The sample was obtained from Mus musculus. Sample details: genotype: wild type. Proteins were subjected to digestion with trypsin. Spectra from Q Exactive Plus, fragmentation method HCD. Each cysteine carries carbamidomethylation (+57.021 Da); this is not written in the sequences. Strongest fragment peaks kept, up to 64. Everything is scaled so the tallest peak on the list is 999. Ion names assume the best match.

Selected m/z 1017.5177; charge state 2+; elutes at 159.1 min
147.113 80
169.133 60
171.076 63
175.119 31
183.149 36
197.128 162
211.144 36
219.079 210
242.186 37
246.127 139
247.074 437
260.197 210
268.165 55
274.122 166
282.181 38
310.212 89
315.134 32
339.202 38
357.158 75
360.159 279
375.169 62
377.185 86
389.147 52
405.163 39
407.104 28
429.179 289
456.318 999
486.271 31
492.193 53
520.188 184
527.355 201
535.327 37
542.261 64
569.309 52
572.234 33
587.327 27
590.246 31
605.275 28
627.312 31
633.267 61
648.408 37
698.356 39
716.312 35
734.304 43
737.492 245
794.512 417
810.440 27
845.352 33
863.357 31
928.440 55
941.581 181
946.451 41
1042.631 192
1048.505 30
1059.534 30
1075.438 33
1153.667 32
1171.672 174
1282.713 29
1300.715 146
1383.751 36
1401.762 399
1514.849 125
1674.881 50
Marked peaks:
147.113,y1 +K
260.197,y2 +I
456.318,y4 +PV
527.355,y5 +A
737.492,y7 +PL
794.512,y8 +G
941.581,y9 +F
1042.631,y10 +T
1171.672,y11 +E
1300.715,y12 +E
1401.762,y13 +T
1514.849,y14 +I
1674.881,y15 +C
247.074,b2 +DM
360.159,b3 +L
520.188,b4 +C
633.267,b5 +I
863.357,b7 +TE
242.186,y2-H2O
1153.667,y11-H2O
1282.713,y12-H2O
1383.751,y13-H2O
716.312,b6-H2O
845.352,b7-H2O
1075.438,b9-H2O
219.079,a2
492.193,a4
605.275,a5
169.133,internal PV-CO
183.149,internal PL-CO
197.128,internal PV
211.144,internal PL
246.127,internal LC-CO
268.165,internal GPL
274.122,internal LC
282.181,internal PLA
310.212,internal PVI
339.202,internal GPLA
357.158,internal CIT-H2O
375.169,internal CIT
405.163,internal MLC
Possible sequences:
* DMLCITEETFGPLAPVIK (99%)
PTMs: only the fixed ones
Theoretical neutral mass: 2033.0213 Da
Precursor mass error: -0.2 ppm